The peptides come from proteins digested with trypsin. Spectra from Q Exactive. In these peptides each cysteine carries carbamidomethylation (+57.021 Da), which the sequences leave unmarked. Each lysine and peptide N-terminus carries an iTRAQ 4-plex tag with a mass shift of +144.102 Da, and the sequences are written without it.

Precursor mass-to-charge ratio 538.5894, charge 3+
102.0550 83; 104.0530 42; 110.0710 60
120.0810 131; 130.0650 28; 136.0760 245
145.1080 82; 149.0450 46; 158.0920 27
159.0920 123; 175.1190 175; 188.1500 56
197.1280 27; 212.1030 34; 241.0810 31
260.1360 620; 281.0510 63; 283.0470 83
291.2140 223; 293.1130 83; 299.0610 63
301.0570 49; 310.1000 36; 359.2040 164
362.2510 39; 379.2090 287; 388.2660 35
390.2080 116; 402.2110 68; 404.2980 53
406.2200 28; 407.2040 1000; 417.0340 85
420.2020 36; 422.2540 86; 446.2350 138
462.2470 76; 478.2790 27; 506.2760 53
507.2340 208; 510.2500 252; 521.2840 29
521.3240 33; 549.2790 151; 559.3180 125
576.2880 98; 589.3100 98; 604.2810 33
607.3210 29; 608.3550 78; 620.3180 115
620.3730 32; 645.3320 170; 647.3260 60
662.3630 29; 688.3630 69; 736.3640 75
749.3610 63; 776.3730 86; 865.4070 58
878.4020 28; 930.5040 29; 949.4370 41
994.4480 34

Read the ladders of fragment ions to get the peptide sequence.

Precursor m/z 538.5894, charge 3+, neutral mass 1612.746 Da.

y series, read from the C-terminus, starting from water plus a proton (19.018):
y1 175.1190: +156.1012 = R
y3 420.2020: +245.0830 = a gap (could be M + N, in either order)
y4 507.2340: +87.0320 = S
y5 620.3180: +113.0840 = L/I
y6 749.3610: +129.0430 = E
y7 878.4020: +129.0410 = E
MH+ - last y ion: 735.35 = a stretch of undetermined residues

Series: b; read from: N-terminus; start: a proton (1.007):
b2 359.2040: +358.1967 = a gap (could be D + V, after taking off the terminal +144.10, in either order)
b3 506.2760: +147.0720 = F
b4 607.3210: +101.0450 = T
b5 736.3640: +129.0430 = E
b6 865.4070: +129.0430 = E
b7 994.4480: +129.0410 = E

These steps get as far as (358.1967 Da)FTEEELS(245.0830 Da)R, leaving the gaps open. Any L could be I.

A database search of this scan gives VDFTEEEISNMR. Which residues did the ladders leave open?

[+144.1021]-VD weighs 358.197, for the gap of 358.1967.
NM weighs 245.083, for the gap of 245.0830.
Peptide mass: 1612.752 Da (calculated).

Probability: 98%
Fragment annotation: y1 = 175.12; y3 = 420.20; y4 = 507.23; y5 = 620.32; y6 = 749.36; y7 = 878.40; b2 = 359.20; b3 = 506.28; b4 = 607.32; b5 = 736.36; b6 = 865.41; b7 = 994.45; y1-NH3 = 158.09; b4-H2O = 589.31; a3 = 478.28; imm. E = 102.06; imm. M = 104.05; imm. F = 120.08; whole tag = 145.11